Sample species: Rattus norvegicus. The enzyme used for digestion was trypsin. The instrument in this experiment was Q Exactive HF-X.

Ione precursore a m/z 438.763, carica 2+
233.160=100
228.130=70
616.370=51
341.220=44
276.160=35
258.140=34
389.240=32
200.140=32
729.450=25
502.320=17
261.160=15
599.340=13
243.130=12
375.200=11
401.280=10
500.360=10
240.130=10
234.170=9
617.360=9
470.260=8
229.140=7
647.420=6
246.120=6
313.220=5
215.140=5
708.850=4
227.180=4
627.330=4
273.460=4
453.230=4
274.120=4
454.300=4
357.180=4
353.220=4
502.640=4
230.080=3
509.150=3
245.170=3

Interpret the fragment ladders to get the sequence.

Precursor record: m/z 438.763 | charge 2+ | neutral mass 875.511 Da.

y ladder as read from the C-terminus, with water plus a proton (19.018) as the base:
y2 276.160: +257.142 = perhaps E + K, or R + T (order unknown)
y3 389.240: +113.080 = L/I
y4 502.320: +113.080 = L/I
y5 616.370: +114.050 = N
y6 729.450: +113.080 = L/I
Taking the last y ion from MH+ leaves 147.07 = F

b fragments, read from the N-terminus, starting with one proton (1.007):
b2 261.160: +260.153 = perhaps F + L/I (order unknown)
b3 375.200: +114.040 = N

Combined: FLNLL<gap 257.142>. These steps give only the mass of each gap. L is written for L/I.

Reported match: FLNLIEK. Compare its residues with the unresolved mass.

EK weighs 257.138, for the gap of 257.142.
The peptide's calculated mass is 875.512 Da.

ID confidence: almost certain
Labelled peaks:
y2-H2O 258.140
b2 261.160
y2 276.160
int LNL 341.220
b3 375.200
y3 389.240
int LNLI 454.300
int NLIE 470.260
y4 502.320
y5-NH3 599.340
y5 616.370
y6 729.450